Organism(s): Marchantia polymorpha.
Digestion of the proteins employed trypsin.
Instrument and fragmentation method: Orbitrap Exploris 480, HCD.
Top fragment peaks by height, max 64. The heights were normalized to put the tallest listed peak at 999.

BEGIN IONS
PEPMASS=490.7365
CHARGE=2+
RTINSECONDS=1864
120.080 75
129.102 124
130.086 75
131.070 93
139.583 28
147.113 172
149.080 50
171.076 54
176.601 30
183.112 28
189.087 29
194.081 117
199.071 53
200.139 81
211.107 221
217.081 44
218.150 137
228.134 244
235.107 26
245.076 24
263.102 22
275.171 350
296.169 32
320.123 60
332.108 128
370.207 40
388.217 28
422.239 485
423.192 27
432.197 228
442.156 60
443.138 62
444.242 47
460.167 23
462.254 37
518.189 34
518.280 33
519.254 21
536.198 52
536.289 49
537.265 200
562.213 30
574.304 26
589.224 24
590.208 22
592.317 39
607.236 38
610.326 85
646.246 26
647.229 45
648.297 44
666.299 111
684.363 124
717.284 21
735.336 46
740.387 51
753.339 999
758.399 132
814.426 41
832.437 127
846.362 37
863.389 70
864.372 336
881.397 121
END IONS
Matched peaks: F immonium at 120.080, y1-H2O at 129.102, y1-NH3 at 130.086, y1 at 147.113, int SE-CO at 189.087, int SE-H2O at 199.071, a2 at 200.139, b2-NH3 at 211.107, int SE at 217.081, y2 at 218.150, b2 at 228.134, int DF-CO at 235.107, int ED at 245.076, int DF at 263.102, y3 at 275.171, int DFG at 320.123, int SED at 332.108, y4 at 422.239, y8-H2O(2+) at 432.197, int QSED at 460.167, y5-H2O at 519.254, y5 at 537.265, y6-H2O at 648.297, y7-H2O at 735.336, y7 at 753.339, y8-H2O at 863.389, y8-NH3 at 864.372, y8 at 881.397
Interpretation: VQSEDFGAK (confidence 0.99)
Chemical formula: C42H65N11O16
Monoisotopic mass: 979.4611 Da
Cleavages seen: 7 of 8
Specificity: one end was not made by the enzyme
Residues the ladder does not order: S3-E4